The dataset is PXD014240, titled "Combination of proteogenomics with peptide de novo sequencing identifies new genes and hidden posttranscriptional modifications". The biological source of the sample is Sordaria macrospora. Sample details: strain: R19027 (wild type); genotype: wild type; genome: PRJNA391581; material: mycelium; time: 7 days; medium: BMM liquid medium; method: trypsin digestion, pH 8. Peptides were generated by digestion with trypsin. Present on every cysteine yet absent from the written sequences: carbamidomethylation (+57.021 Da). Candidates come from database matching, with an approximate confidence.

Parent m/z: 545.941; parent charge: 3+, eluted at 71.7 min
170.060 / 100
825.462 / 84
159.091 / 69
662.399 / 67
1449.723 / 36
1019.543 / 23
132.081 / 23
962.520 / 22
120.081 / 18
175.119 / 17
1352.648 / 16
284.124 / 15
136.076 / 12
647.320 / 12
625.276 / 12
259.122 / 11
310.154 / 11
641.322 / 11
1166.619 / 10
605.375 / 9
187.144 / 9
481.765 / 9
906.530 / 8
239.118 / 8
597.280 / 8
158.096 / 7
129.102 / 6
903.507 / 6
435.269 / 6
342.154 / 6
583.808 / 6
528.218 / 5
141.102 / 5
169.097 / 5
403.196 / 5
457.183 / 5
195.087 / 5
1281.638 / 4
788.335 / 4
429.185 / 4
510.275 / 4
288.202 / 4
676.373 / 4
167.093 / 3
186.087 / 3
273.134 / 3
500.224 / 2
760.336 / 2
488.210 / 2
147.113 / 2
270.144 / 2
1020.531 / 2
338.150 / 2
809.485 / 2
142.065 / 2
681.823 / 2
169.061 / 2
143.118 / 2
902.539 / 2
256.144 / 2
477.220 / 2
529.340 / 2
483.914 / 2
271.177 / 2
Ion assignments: y1 (175.119), y2 (288.202), y3 (435.269), y5 (605.375), y6 (662.399), y7 (825.462), y8 (962.520), y8^2+ (481.765), y9 (1019.543), y9^2+ (510.275), y10 (1166.619), y10^2+ (583.808), y11 (1281.638), y11^2+ (641.322), y13 (1449.723), y13^3+ (483.914), y2-NH3 (271.177), a2 (256.144), internal PA-CO (141.102), internal GH-CO (167.093), internal PA (169.097), internal GH (195.087), internal PAD (284.124), internal FGH (342.154), internal DFGH (457.183), internal PADFG (488.210), internal PADFGH (625.276), Imm-F (120.081), Imm-Y (136.076), Imm-W (159.091)
Peptide: WPADFGHYGGLFIR, 99%
Mods: none
Formula: C80H106N20O18
Theoretical neutral mass: 1634.7994 Da
Intensity explained: 63%
Cleavages seen: 11 of 13
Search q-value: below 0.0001
Protein's organism: Sordaria macrospora
Measured neutral mass: 1634.801 Da
Termini: one end was not made by the enzyme